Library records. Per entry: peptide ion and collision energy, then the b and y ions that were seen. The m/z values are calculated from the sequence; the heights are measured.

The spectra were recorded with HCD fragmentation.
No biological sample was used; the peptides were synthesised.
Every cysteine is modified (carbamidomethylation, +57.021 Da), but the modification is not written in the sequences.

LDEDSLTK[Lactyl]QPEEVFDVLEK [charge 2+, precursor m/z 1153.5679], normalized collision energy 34
1. 1204.610, 100 "y10"
2. 488.308, 28 "y4"
3. 603.335, 27 "y5"
4. 229.118, 25 "b2"
5. 389.239, 24 "y3"
6. 750.403, 22 "y6"
7. 1332.668, 21 "y11"
8. 276.155, 18 "y2"
9. 673.304, 16 "b6"
10. 1633.832, 16 "y13"
11. 147.113, 15 "y1"
12. 560.220, 14 "b5"
13. 978.514, 12 "y8"
14. 1532.784, 12 "y12"

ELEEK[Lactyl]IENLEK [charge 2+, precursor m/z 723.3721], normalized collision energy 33
1. 632.325, 100 "y5"
2. 745.409, 99 "y6"
3. 147.113, 70 "y1"
4. 243.134, 58 "b2"
5. 1203.610, 52 "y9"
6. 1074.568, 51 "y8"
7. 945.525, 46 "y7"
8. 503.282, 45 "y4"
9. 276.155, 27 "y2"
10. 389.239, 17 "y3"

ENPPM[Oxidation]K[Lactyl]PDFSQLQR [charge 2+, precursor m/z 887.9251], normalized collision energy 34
1. 990.500, 100 "y8"
2. 766.382, 83 "y12++"
3. 778.421, 29 "y6"
4. 717.856, 22 "y11++"
5. 1190.616, 21 "y9"
6. 244.093, 20 "b2"
7. 175.119, 12 "y1"
8. 1434.705, 11 "y11"
9. 631.352, 8 "y5"
10. 303.178, 6 "y2"
11. 416.262, 5 "y3"
12. 1337.652, 4 "y10"
13. 893.448, 4 "y7"
14. 544.320, 3 "y4"
15. 495.754, 2 "y8++"
16. 785.350, 2 "b6"
17. 595.812, 2 "y9++"
18. 669.330, 2 "y10++"
19. 1531.757, 1 "y12"

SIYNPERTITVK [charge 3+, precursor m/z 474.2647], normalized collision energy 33
1. 610.835, 100 "y10++"
2. 943.557, 89 "y8"
3. 472.282, 80 "y8++"
4. 147.113, 52 "y1"
5. 529.304, 38 "y9++"
6. 201.123, 27 "b2"
7. 246.181, 17 "y2"
8. 1074.558, 13 "b9"
9. 347.229, 11 "y3"
10. 1057.600, 9 "y9"
11. 717.462, 7 "y6"
12. 667.377, 4 "y11++"
13. 561.361, 3 "y5"

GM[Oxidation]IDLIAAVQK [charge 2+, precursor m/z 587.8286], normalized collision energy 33
1. 205.064, 100 "b2"
2. 147.113, 92 "y1"
3. 970.593, 72 "y9"
4. 857.509, 65 "y8"
5. 516.314, 56 "y5"
6. 629.398, 30 "y6"
7. 275.171, 26 "y2"
8. 742.482, 24 "y7"
9. 374.240, 23 "y3"
10. 445.277, 22 "y4"
11. 318.148, 19 "b3"
12. 433.175, 14 "b4"

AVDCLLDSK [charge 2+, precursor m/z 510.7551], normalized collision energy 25
1. 171.113, 100 "b2"
2. 850.398, 53 "y7"
3. 234.145, 32 "y2"
4. 349.172, 28 "y3"
5. 462.256, 20 "y4"
6. 286.140, 17 "b3"
7. 575.340, 14 "y5"
8. 735.371, 12 "y6"
9. 425.702, 5 "y7++"
10. 147.113, 4 "y1"
11. 446.170, 3 "b4"
12. 559.254, 3 "b5"
13. 475.237, 2 "y8++"
14. 672.339, 2 "b6"
15. 368.189, 1 "y6++"

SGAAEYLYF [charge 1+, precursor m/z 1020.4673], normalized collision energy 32
1. 416.178, 100 "b5"
2. 579.241, 81 "b6"
3. 216.098, 59 "b3"
4. 287.135, 52 "b4"
5. 329.150, 52 "y2"
6. 692.325, 26 "b7"
7. 145.061, 9 "b2"
8. 855.388, 6 "b8"

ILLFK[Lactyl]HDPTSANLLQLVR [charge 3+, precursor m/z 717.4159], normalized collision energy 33
1. 628.414, 100 "y5"
2. 1211.711, 76 "y11"
3. 515.330, 66 "y4"
4. 227.175, 60 "b2"
5. 175.119, 59 "y1"
6. 855.541, 44 "y7"
7. 1013.610, 36 "y9"
8. 939.530, 36 "b7"
9. 926.578, 32 "y8"
10. 741.498, 31 "y6"
11. 274.187, 25 "y2"
12. 387.271, 23 "y3"
13. 1326.738, 22 "y12"
14. 962.536, 20 "y16++"
15. 832.460, 15 "y14++"
16. 1137.630, 12 "b9"
17. 705.375, 10 "b12++"
18. 1114.658, 10 "y10"
19. 732.402, 9 "y13++"
20. 1409.742, 9 "b12"

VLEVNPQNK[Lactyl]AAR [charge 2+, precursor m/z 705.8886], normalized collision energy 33
1. 856.464, 100 "y7"
2. 970.506, 54 "y8"
3. 213.160, 38 "b2"
4. 342.202, 32 "b3"
5. 1069.575, 24 "y9"
6. 1198.617, 23 "y10"
7. 428.735, 20 "y7++"
8. 631.352, 8 "y5"
9. 175.119, 5 "y1"
10. 317.193, 5 "y3"
11. 759.411, 4 "y6"
12. 517.309, 4 "y4"
13. 246.156, 3 "y2"
14. 485.757, 3 "y8++"
15. 441.271, 2 "b4"
16. 555.314, 2 "b5"
17. 1311.702, 1 "y11"

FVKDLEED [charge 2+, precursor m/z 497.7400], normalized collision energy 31
1. 134.045, 100 "y1"
2. 748.336, 86 "y6"
3. 732.393, 49 "b6"
4. 247.144, 32 "b2"
5. 490.266, 25 "b4"
6. 263.087, 19 "y2"
7. 847.404, 18 "y7"
8. 366.700, 11 "b6++"
9. 861.435, 10 "b7"
10. 431.221, 5 "b7++"
11. 392.130, 3 "y3"
12. 302.179, 1 "b5++"